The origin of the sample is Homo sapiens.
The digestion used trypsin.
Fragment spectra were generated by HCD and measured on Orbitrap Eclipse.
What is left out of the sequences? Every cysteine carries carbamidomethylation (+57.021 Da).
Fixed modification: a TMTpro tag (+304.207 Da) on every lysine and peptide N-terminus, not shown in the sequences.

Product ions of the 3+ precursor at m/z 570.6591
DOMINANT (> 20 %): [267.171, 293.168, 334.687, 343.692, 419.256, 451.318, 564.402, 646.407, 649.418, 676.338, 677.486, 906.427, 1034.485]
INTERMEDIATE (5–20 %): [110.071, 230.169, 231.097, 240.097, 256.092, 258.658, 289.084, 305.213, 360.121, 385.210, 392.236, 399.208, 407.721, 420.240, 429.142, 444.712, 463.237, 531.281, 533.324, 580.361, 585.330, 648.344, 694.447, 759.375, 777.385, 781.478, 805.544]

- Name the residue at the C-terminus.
  Lysine (K)

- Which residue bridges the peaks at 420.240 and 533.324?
  The residue matching the gap of 113.084 is leucine or isoleucine (L/I), residue mass 113.084.

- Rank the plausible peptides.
  #1 DIIHYDPTK, 99%

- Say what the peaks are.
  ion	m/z
Imm-H	110.07
intact tag	305.21
b4++	392.24
b1+	420.24
y1+	451.32
b6++	531.28
b2+	533.32
b3+	646.41
y3+	649.42